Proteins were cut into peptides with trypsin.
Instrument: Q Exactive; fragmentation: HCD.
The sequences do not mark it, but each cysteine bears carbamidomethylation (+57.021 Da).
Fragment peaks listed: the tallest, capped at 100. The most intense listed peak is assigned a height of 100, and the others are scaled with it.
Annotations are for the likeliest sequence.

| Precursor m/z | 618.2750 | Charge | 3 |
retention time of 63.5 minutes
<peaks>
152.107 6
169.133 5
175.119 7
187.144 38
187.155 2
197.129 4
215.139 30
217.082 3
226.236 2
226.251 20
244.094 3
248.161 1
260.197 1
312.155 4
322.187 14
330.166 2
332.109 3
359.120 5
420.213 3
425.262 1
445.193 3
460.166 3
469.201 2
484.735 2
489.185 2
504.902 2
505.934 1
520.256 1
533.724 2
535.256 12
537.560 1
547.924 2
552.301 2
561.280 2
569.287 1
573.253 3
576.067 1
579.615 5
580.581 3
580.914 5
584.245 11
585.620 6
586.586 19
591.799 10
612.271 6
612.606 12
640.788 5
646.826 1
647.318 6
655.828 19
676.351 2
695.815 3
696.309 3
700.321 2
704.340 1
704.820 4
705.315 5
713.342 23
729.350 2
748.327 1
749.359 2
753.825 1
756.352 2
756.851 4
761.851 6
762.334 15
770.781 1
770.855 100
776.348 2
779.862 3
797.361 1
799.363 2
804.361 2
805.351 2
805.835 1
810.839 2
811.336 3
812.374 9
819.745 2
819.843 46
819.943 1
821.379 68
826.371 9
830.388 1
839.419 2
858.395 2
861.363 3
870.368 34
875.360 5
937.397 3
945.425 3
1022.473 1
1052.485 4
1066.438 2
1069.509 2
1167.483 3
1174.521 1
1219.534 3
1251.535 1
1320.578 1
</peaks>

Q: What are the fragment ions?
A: {"y1 +R": 175.12, "y2 +F": 322.19, "y3 +S(+79.97)": 489.19, "y6 +YRE": 937.40, "y6^2+": 469.20, "y7 +E": 1066.44, "y7^2+": 533.72, "y8 +T": 1167.48, "y8^2+": 584.25, "y9^2+ +I": 640.79, "y10^2+ +Q": 704.82, "y11^2+ +D": 762.33, "y12^2+ +D": 819.84, "y13^2+ +T": 870.37, "y13^3+": 580.58, "b2 +LT": 215.14, "b3 +D": 330.17, "b4 +D": 445.19, "b5 +Q": 573.25, "y4-H3PO4": 520.26, "y5-H3PO4": 676.35, "y6-H3PO4": 839.42, "y6-H3PO4^2+": 420.21, "y7-H3PO4^2+": 484.74, "y8-H3PO4": 1069.51, "y8-H3PO4^2+": 535.26, "y9-H3PO4^2+": 591.80, "y10-H3PO4^2+": 655.83, "y10-H2O^2+": 695.82, "y10-NH3^2+": 696.31, "y11-H3PO4^2+": 713.34, "y12-H3PO4^2+": 770.86, "y12-H2O^2+": 810.84, "y12-NH3^2+": 811.34, "y13-H3PO4^2+": 821.38, "y13-H2O^2+": 861.36, "b2-H2O": 197.13, "b3-H2O": 312.16, "a2": 187.14, "p-H3PO4^3+": 585.62, "p-H2O^3+": 612.27, "p-NH3^3+": 612.61, "internal TD": 217.08, "internal DQ": 244.09, "internal TDD": 332.11, "internal DDQ": 359.12, "internal TDDQ": 460.17, "y13^3+ 13C": 580.91, "y10^2+ 13C": 705.32}

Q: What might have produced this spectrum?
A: LTDDQITEYRES(+79.97)FR
Confidence: 99%
Not ruled out: nothing close